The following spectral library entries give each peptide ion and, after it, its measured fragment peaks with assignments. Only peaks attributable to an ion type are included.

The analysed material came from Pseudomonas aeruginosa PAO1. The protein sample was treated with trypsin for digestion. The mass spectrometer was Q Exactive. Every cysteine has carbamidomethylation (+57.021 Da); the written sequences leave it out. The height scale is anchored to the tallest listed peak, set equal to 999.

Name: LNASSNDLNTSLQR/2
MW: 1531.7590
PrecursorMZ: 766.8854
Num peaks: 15
175.118 156 y1
211.107 173 b2-NH3
228.134 847 b2
299.172 545 b3
303.175 216 y2
416.266 164 y3
503.296 218 y4
604.344 406 y5
718.381 669 y6
831.463 508 y7
946.492 159 y8
1060.524 440 y9
1147.564 795 y10
1234.600 999 y11
1305.640 612 y12
Conf.: 99%

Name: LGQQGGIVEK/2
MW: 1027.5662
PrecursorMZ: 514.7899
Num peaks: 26
171.112 284 b2
186.087 185 int. GQ
228.134 166 int. GGI
229.118 55 int. VE
257.124 50 int. QQ
258.144 381 y2-H2O
271.176 35 a3
276.155 473 y2
299.172 199 b3
327.202 99 int. GGIV
356.192 104 int. QGGI
356.703 55 y7-H2O++
375.223 475 y3
420.731 348 y8-H2O++
449.735 40 y9-NH3++
466.242 36 b5-H2O
467.227 130 b5-NH3
488.301 55 y4
545.332 159 y5
602.351 999 y6
712.396 113 y7-H2O
713.384 401 y7-NH3
730.410 375 y7
841.451 132 y8-NH3
898.459 113 y9-NH3
915.485 624 y9
Conf.: 99%